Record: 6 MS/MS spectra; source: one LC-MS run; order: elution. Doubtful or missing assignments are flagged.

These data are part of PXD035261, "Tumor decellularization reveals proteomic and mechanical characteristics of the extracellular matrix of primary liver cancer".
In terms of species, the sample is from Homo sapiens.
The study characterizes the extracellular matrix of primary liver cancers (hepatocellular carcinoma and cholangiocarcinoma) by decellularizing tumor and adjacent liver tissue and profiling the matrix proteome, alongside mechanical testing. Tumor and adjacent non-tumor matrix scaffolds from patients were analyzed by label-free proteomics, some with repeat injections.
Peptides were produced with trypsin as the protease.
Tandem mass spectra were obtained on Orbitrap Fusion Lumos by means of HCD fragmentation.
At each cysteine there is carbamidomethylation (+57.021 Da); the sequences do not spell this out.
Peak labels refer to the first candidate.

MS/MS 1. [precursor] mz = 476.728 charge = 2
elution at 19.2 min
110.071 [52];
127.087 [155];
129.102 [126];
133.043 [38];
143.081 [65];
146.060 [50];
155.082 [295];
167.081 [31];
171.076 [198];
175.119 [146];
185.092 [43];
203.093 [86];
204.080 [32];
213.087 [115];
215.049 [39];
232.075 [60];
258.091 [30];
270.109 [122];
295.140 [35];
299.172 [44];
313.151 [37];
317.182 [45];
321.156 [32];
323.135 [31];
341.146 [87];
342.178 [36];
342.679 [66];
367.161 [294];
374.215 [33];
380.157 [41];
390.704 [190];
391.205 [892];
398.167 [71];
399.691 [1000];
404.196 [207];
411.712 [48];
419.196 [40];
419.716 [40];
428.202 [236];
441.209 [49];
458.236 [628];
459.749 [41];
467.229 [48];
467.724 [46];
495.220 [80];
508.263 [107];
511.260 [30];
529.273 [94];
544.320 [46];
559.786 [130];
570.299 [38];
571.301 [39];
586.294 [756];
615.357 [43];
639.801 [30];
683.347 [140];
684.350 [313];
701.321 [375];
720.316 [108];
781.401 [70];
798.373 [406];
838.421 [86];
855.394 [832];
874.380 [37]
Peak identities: [(399.691, "y8++"), (855.394, "y9+"), (586.294, "y6+"), (458.236, "y4+"), (798.373, "y8+"), (701.321, "y7+"), (155.082, "b2+"), (367.161, "b4+"), (428.202, "y9++"), (127.087, "a2+"), (175.119, "y1+"), (270.109, "int GPD"), (213.087, "int PD"), (529.273, "y5+"), (341.146, "int PDGA"), (495.220, "b6+"), (441.209, "y4-NH3+"), (467.724, "parent-H2O++"), (185.092, "int PD-CO"), (419.196, "y9-H2O++"), (511.260, "y5-H2O+")]
Leading candidate: PGPDGAPGER, 99%
Formula: C39H61N13O15
Monoisotopic mass: 951.4410 Da
Share of listed intensity explained: 60%
Observed mass: 951.441 Da
Residues the ladder does not order: P7-E9

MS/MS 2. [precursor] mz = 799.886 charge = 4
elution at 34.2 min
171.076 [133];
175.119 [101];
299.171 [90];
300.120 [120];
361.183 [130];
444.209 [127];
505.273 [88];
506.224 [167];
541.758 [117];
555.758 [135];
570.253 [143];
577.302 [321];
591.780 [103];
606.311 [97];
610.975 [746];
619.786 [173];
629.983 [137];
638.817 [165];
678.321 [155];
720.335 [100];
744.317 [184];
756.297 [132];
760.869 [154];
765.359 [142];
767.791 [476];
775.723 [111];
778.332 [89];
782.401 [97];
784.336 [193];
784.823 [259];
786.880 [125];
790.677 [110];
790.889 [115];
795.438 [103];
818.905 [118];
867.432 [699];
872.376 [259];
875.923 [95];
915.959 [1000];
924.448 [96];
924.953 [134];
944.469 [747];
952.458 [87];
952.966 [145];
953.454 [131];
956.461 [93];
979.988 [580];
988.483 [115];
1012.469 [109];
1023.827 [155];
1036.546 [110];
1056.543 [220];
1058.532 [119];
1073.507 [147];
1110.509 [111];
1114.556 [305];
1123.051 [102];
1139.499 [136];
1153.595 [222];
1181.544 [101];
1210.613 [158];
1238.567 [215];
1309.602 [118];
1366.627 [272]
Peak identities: [(915.959, "y20++"), (944.469, "y21++"), (610.975, "y20+++"), (867.432, "y19++"), (979.988, "y22++"), (577.302, "y11++"), (1114.556, "y25++"), (1366.627, "b16+"), (1153.595, "y11+"), (1056.543, "y10+"), (1238.567, "b14+"), (619.786, "b14++"), (1210.613, "y12+"), (570.253, "b13++"), (629.983, "y21+++"), (1139.499, "b13+"), (171.076, "int P(ox)G"), (361.183, "y3+"), (444.209, "int EKGE"), (300.120, "int P(ox)GE"), (1309.602, "b15+"), (818.905, "y18++"), (175.119, "y1+")]
Leading candidate: GAP(ox)GEKGEGGP(ox)P(ox)GVAGPPGGSGPAGPP(ox)GP(ox)QGVKGER, 30%; or other, 70%
Observed mass: 3195.515 Da

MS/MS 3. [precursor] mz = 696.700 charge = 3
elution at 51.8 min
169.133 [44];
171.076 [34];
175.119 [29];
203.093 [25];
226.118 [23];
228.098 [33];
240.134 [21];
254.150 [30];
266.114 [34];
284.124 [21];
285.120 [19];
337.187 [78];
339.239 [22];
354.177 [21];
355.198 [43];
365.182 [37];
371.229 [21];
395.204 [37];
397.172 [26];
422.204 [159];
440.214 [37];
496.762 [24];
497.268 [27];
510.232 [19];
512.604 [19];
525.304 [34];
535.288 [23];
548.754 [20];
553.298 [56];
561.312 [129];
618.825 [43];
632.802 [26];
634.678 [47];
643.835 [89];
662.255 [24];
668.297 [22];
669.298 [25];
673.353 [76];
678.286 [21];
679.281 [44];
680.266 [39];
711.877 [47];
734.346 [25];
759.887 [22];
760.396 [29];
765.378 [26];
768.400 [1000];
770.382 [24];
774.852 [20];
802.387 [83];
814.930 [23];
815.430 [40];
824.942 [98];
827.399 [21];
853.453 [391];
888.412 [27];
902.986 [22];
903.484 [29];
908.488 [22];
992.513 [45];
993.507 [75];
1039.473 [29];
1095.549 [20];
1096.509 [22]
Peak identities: [(768.400, "y16++"), (853.453, "y18++"), (422.204, "b5-H2O+"), (824.942, "y17++"), (553.298, "b6+"), (711.877, "y15++"), (634.678, "y20+++"), (440.214, "b5+"), (365.182, "b4-H2O+"), (266.114, "b3-H2O+"), (525.304, "a6+"), (171.076, "int P(ox)G"), (254.150, "int GPV"), (175.119, "y1+"), (903.484, "y19++ 13C"), (226.118, "int GPA"), (535.288, "b6-H2O+"), (759.887, "y16-NH3++"), (902.986, "y19++"), (284.124, "b3+")]
Leading candidate: EGPVGLP(ox)GIDGRP(ox)GP(ox)IGPAGAR, 20%; or EGPVGLP(ox)GIDGRP(ox)GPIGP(ox)AGAR, 20%; or other, 60%
Observed mass: 2087.078 Da

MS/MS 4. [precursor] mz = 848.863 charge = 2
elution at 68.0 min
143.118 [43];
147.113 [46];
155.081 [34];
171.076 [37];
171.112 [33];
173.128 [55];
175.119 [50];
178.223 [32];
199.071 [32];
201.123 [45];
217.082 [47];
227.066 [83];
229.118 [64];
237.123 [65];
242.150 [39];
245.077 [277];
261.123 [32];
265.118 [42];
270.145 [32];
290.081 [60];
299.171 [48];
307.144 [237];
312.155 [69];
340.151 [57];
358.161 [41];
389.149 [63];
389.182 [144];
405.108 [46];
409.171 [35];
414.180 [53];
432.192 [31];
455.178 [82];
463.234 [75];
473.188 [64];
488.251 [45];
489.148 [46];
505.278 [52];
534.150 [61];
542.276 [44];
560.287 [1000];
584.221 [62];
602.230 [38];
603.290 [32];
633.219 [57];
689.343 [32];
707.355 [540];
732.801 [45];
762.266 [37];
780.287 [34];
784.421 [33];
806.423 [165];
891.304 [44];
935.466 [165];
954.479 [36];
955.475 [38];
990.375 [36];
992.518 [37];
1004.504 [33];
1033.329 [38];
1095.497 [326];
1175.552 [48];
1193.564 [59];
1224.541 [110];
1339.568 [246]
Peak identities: [(560.287, "y5+"), (707.355, "y6+"), (1095.497, "y9+"), (245.077, "b2+"), (1339.568, "y11+"), (307.144, "y2+"), (935.466, "y8+"), (806.423, "y7+"), (389.182, "y3-NH3+"), (1224.541, "y10+"), (227.066, "b2-H2O+"), (455.178, "b4-H2O+"), (463.234, "y4+"), (229.118, "int DI"), (473.188, "b4+"), (389.149, "int CEV"), (584.221, "b5-H2O+"), (534.150, "int DECE"), (290.081, "int EC"), (340.151, "b3-H2O+"), (414.180, "int PGVC"), (217.082, "a2+"), (147.113, "y1+"), (405.108, "int DEC"), (201.123, "int DI-CO"), (891.304, "b7+"), (358.161, "b3+"), (602.230, "b5+"), (762.266, "b6+"), (990.375, "b8+"), (155.081, "int PG")]
Leading candidate: EDIDECEVFPGVCK, 99%
Formula: C71H109N17O27S2
Monoisotopic mass: 1695.7120 Da
Share of listed intensity explained: 76%
Observed mass: 1695.711 Da
Residues the ladder does not order: E1-D2, G11-V12

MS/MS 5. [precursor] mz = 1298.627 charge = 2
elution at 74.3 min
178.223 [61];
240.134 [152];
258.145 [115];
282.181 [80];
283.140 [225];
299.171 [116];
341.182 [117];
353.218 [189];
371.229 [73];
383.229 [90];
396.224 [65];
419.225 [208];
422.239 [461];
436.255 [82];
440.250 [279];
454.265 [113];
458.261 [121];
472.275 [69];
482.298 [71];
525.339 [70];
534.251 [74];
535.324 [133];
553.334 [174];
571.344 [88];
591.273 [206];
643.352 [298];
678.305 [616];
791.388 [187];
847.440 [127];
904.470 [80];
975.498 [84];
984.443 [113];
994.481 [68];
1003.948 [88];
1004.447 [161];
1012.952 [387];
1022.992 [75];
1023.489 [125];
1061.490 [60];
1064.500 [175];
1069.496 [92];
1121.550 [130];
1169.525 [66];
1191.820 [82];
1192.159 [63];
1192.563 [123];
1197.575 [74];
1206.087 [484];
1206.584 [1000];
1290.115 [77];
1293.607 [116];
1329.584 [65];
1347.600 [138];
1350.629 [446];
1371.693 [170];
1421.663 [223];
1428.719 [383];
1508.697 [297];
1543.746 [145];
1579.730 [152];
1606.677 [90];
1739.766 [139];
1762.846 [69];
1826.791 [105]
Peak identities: [(1206.584, "y24++ 13C"), (1206.087, "y24++"), (1428.719, "y14+"), (643.352, "y6+"), (283.140, "int GPQ"), (1371.693, "y13+"), (847.440, "y8+"), (1023.489, "y20++ 13C"), (299.171, "int GLQ"), (975.498, "y9+"), (1290.115, "parent-NH3++"), (1022.992, "y20++"), (1197.575, "y24-NH3++"), (1762.846, "y17+"), (994.481, "y19++")]
Leading candidate: GQP(ox)GPVGPQGYNGP(ox)P(ox)GLQGFP(ox)GLQGR, 30%; or GQPGP(ox)VGPQGYNGP(ox)P(ox)GLQGFP(ox)GLQGR, 5%; or other, 65%
Observed mass: 2595.239 Da

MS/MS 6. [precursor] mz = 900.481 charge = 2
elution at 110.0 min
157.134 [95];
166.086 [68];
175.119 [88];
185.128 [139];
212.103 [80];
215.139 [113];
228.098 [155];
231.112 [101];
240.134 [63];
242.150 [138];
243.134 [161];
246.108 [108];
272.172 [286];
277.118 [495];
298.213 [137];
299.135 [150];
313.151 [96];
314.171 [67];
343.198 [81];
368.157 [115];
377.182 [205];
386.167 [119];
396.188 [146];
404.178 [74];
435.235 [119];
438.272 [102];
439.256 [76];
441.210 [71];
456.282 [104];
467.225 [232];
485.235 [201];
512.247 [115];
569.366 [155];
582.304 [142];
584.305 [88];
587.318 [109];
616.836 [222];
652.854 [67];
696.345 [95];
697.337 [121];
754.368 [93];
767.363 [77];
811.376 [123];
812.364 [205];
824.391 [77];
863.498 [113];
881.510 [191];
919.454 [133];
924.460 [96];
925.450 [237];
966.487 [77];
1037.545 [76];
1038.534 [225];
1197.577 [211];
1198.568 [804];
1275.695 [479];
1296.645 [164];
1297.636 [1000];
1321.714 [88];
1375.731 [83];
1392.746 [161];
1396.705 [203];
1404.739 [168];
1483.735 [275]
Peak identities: [(277.118, "y2-H2O+"), (881.510, "b9+"), (1392.746, "b15+"), (569.366, "b5+"), (242.150, "b2+"), (919.454, "y9+"), (863.498, "b9-H2O+"), (456.282, "b4+"), (438.272, "b4-H2O+"), (1321.714, "b14+"), (1375.731, "b15-NH3+"), (343.198, "b3+"), (439.256, "b4-NH3+"), (166.086, "y1+")]
Leading candidate: QLTLLGGPTPNTGAALEF, 90%
Formula: C81H130N20O26
Monoisotopic mass: 1798.9465 Da
Share of listed intensity explained: 19%
Observed mass: 1798.947 Da
Residues the ladder does not order: Q1-L2, G6-T9, P10-A14, L16-E17